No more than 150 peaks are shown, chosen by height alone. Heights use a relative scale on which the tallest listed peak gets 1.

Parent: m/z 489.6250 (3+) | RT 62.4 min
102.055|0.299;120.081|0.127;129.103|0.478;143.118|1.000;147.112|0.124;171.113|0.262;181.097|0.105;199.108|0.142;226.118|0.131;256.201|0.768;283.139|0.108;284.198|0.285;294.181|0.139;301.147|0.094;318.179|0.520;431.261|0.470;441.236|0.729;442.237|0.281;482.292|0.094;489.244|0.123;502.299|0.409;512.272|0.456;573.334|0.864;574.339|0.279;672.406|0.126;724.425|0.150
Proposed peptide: (+57.02)-ILPTLEAVAALGNK
How sure: probable
Lower-ranked matches: none
Modifications: carbamidomethylation on the N-terminus
Molecular formula: C66H115N17O20
Explained intensity: 93%
Precursor neutral mass: 1465.853 Da
Order not shown by the fragments: P3-T4, L5-E6, G12-N13
Annotated peaks: 102.055 is immonium E, 129.103 is y(1)-H2O, 143.118 is a(1), 147.112 is y(1), 171.113 is b(1), 181.097 is int. PT-H2O, 199.108 is int. PT, 256.201 is a(2), 284.198 is b(2), 301.147 is y(3)-NH3, 318.179 is y(3), 431.261 is y(4), 441.236 is int. PTLE, 442.237 is int. PTLE 13C, 482.292 is b(4), 502.299 is y(5), 512.272 is int. PTLEA, 573.334 is y(6), 574.339 is y(6) 13C, 672.406 is y(7), 724.425 is b(6)

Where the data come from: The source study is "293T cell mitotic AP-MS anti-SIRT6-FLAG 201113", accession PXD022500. Species of origin: Homo sapiens. The sample: strain: HEK293T; material: cells; treatment: paclitaxel (mitotic arrest); time: mitosis; medium: DMEM with 10% fetal bovine serum; extract: anti-FLAG immunoprecipitation, in-gel digest. The digest was prepared with trypsin. Instrument: Q Exactive HF, HCD.